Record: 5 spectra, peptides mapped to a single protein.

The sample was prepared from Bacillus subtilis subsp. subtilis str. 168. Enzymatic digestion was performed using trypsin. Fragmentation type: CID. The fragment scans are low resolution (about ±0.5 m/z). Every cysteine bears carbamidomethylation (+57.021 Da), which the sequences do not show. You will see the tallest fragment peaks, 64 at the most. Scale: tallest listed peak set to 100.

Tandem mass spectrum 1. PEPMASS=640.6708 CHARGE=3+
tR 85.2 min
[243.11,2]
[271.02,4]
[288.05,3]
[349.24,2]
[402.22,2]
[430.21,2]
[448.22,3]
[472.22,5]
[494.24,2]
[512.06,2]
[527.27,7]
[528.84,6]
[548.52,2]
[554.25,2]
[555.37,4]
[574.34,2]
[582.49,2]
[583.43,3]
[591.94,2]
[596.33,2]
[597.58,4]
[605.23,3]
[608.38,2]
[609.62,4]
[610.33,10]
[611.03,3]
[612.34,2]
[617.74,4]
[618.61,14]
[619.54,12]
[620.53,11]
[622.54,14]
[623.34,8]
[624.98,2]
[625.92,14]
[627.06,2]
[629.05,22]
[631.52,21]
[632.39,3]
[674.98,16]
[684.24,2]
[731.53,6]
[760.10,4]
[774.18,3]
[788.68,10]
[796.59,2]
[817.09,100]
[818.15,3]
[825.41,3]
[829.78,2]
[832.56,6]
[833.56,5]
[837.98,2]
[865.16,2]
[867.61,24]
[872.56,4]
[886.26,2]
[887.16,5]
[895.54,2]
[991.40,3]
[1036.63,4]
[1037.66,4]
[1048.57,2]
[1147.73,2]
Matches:
  WTGGGIEYIGRIDQQVK | firm, 99%
Matched peaks: 288.05 (b2), 402.22 (b4), 472.22 (y8^2), 528.84 (y9^2), 554.25 (b6-18), 610.33 (y10^2), 674.98 (y11^2), 731.53 (y12^2), 760.10 (y13^2), 788.68 (y14^2), 817.09 (y15^2), 867.61 (y16^2)

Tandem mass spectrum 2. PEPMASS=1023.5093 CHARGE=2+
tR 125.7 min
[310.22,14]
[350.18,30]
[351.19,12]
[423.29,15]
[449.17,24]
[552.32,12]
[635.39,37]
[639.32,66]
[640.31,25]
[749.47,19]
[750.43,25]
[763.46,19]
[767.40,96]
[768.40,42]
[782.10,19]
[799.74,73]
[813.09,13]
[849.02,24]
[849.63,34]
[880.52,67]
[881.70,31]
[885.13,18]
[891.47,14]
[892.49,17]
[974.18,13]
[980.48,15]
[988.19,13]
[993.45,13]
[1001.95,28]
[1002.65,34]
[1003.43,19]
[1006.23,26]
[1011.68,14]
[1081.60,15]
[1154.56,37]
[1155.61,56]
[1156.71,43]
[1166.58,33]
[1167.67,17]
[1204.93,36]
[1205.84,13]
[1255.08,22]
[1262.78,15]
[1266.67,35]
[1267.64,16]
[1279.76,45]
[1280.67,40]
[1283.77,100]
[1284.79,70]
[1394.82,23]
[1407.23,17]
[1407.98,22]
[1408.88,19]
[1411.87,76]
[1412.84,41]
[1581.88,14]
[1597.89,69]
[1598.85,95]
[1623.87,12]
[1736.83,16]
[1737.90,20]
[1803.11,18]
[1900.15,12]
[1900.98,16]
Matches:
  DYAVWQQQFIQSELYK | good, 90%
Matched peaks: 310.22 (y2), 350.18 (b3), 423.29 (y3), 449.17 (b4), 552.32 (y4), 635.39 (b5), 639.32 (y5), 640.31 (y5+i), 749.47 (y6-18), 750.43 (y6-17), 763.46 (b6), 767.40 (y6), 768.40 (y6+i), 799.74 (y12^2), 849.02 (y13^2), 880.52 (y7), 881.70 (y7+i), 891.47 (b7), 1155.61 (y9), 1156.71 (y9+i), 1166.58 (b9), 1167.67 (b9+i), 1266.67 (y10-17), 1267.64 (y10-17+i), 1279.76 (b10), 1280.67 (b10+i), 1283.77 (y10), 1284.79 (y10+i), 1394.82 (y11-17), 1411.87 (y11), 1412.84 (y11+i), 1597.89 (y12), 1623.87 (b13), 1736.83 (b14), 1737.90 (b14+i)

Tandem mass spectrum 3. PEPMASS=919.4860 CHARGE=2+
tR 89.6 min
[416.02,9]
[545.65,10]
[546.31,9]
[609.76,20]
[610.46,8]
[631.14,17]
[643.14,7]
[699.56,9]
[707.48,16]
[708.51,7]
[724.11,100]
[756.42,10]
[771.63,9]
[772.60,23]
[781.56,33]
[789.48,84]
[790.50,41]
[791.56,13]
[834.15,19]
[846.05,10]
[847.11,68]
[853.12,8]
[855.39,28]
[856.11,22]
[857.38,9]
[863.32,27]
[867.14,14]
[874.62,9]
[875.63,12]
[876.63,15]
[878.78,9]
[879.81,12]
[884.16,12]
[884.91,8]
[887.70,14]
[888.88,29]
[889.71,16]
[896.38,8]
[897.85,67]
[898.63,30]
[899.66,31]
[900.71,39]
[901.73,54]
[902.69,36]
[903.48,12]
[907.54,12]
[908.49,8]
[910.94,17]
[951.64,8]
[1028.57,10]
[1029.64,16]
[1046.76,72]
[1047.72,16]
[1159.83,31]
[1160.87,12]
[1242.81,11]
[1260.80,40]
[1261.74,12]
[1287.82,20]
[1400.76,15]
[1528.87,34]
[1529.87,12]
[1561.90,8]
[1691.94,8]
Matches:
  LYDGETLEPLRIQYK | firm, 99%
Matched peaks: 631.14 (y10^2), 707.48 (y5), 708.51 (y5+i), 724.11 (y12^2), 781.56 (y13^2), 863.32 (y14^2), 910.94 (precursor-18^2), 1046.76 (y8), 1047.72 (y8+i), 1159.83 (y9), 1160.87 (y9+i), 1242.81 (y10-18), 1260.80 (y10), 1261.74 (y10+i), 1287.82 (b11), 1400.76 (b12), 1528.87 (b13), 1529.87 (b13+i), 1561.90 (y13), 1691.94 (b14)

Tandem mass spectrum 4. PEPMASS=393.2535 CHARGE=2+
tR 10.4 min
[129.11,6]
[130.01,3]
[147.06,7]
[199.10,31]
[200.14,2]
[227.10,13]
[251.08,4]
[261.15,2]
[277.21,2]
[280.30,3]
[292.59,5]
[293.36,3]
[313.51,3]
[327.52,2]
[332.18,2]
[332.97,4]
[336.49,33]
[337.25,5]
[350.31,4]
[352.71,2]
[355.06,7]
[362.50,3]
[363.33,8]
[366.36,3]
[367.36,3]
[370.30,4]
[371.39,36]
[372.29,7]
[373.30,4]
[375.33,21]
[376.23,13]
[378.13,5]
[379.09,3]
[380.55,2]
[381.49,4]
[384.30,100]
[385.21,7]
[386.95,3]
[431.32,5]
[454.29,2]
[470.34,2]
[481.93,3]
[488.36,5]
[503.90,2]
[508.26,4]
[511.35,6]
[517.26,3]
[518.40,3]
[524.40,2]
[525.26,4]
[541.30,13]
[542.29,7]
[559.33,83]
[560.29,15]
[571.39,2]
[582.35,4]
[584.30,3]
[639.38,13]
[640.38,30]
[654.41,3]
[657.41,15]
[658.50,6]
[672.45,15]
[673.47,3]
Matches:
  LLARAGGK | firm, 99%
Matched peaks: 129.11 (y1-18), 147.06 (y1), 199.10 (a2), 227.10 (b2), 261.15 (y3), 332.18 (y4), 336.49 (y7^2), 384.30 (precursor-18^2), 454.29 (b4), 488.36 (y5), 525.26 (b5), 541.30 (y6-18), 559.33 (y6), 560.29 (y6+i), 582.35 (b6), 639.38 (b7), 672.45 (y7), 673.47 (y7+i)

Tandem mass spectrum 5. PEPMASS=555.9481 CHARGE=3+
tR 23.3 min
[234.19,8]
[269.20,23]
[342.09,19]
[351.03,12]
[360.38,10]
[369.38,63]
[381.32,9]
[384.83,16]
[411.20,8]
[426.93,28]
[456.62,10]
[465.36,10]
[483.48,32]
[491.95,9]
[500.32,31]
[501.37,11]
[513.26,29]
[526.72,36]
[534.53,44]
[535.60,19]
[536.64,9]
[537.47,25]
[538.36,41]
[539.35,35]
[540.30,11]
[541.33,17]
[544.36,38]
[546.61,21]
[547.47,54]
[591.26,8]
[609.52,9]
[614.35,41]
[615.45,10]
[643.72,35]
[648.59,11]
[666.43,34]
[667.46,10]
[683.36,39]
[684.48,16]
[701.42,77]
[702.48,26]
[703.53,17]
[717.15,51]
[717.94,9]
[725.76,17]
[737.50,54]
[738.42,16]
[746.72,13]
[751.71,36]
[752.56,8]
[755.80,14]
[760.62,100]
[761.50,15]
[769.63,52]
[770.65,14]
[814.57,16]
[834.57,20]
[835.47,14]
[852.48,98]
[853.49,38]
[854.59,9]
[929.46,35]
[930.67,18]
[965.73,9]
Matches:
  RNASAGGSLDAERFSK | firm, 99%
Matched peaks: 234.19 (y2), 269.20 (y4^2), 369.38 (y6^2), 381.32 (y3), 426.93 (y7^2), 465.36 (b10^2), 483.48 (y8^2), 491.95 (b11-18^2), 500.32 (b5), 501.37 (b5+i), 526.72 (y9^2), 537.47 (y4), 614.35 (b7), 615.45 (b7+i), 643.72 (b13^2), 666.43 (y5), 667.46 (y5+i), 701.42 (b8), 702.48 (b8+i), 717.15 (b14^2), 737.50 (y6), 738.42 (y6+i), 760.62 (b15^2), 814.57 (b9), 852.48 (y7), 853.49 (y7+i), 929.46 (b10)

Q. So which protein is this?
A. Surfactin synthase subunit 1 (srfAA, P27206).